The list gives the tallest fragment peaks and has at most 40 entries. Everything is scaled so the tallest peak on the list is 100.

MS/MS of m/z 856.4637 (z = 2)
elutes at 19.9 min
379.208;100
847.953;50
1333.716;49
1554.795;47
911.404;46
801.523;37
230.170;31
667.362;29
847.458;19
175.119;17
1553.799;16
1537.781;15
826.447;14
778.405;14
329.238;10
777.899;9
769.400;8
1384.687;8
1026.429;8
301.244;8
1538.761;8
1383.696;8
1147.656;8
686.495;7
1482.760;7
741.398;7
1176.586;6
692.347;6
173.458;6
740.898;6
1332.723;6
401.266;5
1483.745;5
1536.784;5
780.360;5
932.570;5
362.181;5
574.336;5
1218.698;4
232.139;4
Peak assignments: {"y3": 379.208, "parent-NH3++": 847.953, "b8": 1333.716, "y8": 911.404, "b3": 801.523, "cleaved tag": 230.170, "b8++": 667.362, "parent-H2O++": 847.458, "y1": 175.119, "b1": 329.238, "b10++": 769.400, "y9": 1026.429, "a1": 301.244, "y10": 1383.696, "b6": 1147.656, "b2": 686.495, "b9++ iso1": 741.398, "y10++": 692.347, "b9++": 740.898, "y7": 780.360, "b4": 932.570, "y3-NH3": 362.181, "b6++": 574.336, "b7": 1218.698, "y2": 232.139}
Best match: [TMT6plex]-VK[TMT6plex]DMSQADFGR
Estimated probability: 99%
Close rivals: nothing close
Chemical formula: C68[13C]8H124N18[15N]2O22S
Theoretical neutral mass: 1710.9129 Da
Precursor mass error: -0.0 ppm
Intensity explained: 74%
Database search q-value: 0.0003

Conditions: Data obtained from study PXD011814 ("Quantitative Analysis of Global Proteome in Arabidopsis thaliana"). Sample origin: Arabidopsis thaliana. Conditions of this sample: material: seedling. Proteins were cut into peptides with trypsin. Instrument: Q Exactive; fragmentation: HCD.